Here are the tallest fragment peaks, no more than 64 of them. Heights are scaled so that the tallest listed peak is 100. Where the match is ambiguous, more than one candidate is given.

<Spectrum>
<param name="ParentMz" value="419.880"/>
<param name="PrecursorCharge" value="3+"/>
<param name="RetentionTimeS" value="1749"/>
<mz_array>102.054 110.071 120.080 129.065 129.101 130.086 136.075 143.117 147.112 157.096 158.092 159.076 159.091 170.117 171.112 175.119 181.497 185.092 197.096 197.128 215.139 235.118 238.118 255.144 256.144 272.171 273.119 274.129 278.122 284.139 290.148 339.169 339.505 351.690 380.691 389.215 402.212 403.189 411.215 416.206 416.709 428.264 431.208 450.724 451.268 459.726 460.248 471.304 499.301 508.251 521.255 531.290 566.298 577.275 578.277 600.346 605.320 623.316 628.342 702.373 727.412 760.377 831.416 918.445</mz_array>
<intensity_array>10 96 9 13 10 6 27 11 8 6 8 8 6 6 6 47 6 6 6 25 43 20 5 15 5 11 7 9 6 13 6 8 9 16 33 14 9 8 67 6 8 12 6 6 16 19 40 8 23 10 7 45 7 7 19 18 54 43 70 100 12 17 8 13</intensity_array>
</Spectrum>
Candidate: EIPSAHGDYIR [very strong]
Modified residues: none | Backbone bonds with an ion: 8 of 10 | Precursor neutral mass: 1256.618 Da | Order taken from the database: E1-I2, Y9-I10
Peaks accounted for: a1+ (102.054) | imm(H) (110.071) | imm(Y) (136.075) | y1-NH3+ (158.092) | y1+ (175.119) | a2+ (215.139) | y9+++ (339.169) | y9+++ iso1 (339.505) | y6++ (380.691) | y7++ (416.206) | y8-H2O++ (450.724) | y3+ (451.268) | y8++ (459.726) | y9++ (508.251) | y4+ (566.298) | y5+ (623.316) | y6+ (760.377) | y7+ (831.416) | y8+ (918.445)
Probably co-isolated: RLSAAEVAAVDR [z=3] - y2+ (290.148) | y3+ (389.215) | b4+ (428.264) | b5+ (499.301) | y5+ (531.290) | b6+ (628.342) | b7+ (727.412)

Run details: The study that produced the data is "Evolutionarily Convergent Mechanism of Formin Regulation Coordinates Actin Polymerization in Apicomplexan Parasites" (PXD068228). The biological source of the sample is Toxoplasma gondii ME49. The enzyme used for digestion was trypsin. Instrument used: Orbitrap Eclipse.